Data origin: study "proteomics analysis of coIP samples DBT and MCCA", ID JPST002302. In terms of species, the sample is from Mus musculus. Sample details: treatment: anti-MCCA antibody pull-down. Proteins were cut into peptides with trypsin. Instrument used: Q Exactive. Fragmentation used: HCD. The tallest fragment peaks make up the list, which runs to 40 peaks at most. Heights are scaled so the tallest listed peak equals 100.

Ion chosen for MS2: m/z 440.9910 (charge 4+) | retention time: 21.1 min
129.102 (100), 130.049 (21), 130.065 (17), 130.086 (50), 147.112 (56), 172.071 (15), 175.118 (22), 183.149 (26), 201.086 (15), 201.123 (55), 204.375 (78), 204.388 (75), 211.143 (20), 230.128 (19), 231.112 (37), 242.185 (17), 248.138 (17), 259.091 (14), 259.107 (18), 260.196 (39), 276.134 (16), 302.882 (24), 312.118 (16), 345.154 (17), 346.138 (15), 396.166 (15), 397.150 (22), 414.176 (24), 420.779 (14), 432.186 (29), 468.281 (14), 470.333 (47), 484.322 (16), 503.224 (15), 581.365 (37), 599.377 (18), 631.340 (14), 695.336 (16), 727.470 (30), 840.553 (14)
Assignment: QFSSAEEAALKEPIIK
Chance of being right: 0.90
Formula: C79H129N19O26
Error: -0.4 ppm
Matched intensity: 50%
Bonds covered: 7 of 15
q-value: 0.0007
From protein: Methylcrotonoyl-CoA carboxylase beta chain, mitochondrial (Mccc2, Q3ULD5)
Organism: Mus musculus
Measured neutral mass: 1759.935 Da
Labelled peaks: y1-H2O (129.102), y1-NH3 (130.086), y1 (147.112), y2-H2O (242.185), a2 (248.138), b2-NH3 (259.107), y2 (260.196), b2 (276.134), b3-H2O (345.154), b3-NH3 (346.138), y7++ (420.779), b4-H2O (432.186), LKEP internal (468.281), y4 (470.333), b5-H2O (503.224), y5-H2O (581.365), y5 (599.377), y6 (727.470), y7 (840.553)